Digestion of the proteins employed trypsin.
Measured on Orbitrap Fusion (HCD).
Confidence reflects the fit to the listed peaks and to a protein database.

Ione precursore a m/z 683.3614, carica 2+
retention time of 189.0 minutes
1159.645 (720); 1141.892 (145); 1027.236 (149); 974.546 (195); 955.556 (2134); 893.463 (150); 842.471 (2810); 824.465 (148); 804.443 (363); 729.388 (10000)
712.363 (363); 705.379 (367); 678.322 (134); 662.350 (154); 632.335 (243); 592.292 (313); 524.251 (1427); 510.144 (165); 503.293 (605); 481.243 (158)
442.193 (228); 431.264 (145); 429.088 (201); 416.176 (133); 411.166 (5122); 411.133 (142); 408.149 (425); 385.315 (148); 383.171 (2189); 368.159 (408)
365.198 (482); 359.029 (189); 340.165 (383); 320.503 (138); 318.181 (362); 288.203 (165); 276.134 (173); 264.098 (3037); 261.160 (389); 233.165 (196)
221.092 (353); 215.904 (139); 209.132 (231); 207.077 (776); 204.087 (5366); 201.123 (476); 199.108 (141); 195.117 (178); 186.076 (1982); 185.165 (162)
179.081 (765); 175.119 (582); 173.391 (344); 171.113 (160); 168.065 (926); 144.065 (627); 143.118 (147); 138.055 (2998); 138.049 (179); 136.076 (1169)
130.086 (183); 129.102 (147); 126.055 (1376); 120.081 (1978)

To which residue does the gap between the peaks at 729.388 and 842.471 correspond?
The gap equals 113.083 and corresponds to leucine or isoleucine (L/I), which has a residue mass of 113.084.

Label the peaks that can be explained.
{"y1+": 175.119, "y2+": 288.203, "y4+": 503.293, "y5+": 632.335, "y6+": 729.388, "y6++": 365.198, "y7+": 842.471, "y8+": 955.556, "y10+": 1159.645, "b1+": 207.077, "b2+": 264.098, "b3+": 411.166, "b4+": 524.251, "y6-NH3+": 712.363, "y7-H2O+": 824.465, "a1+": 179.081, "a3+": 383.171, "int FL-CO": 233.165, "int FL": 261.160, "int GFL": 318.181, "int GFLL": 431.264, "int PESQ": 442.193, "imm(F)": 120.081, "imm(Y)": 136.076}

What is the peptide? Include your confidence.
{"(carb)-YGFLLPESQIR": "90%"}

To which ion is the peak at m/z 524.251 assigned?
What appears at m/z 524.251 is b4+, namely the first 4 residues (YGFL), charge 1+.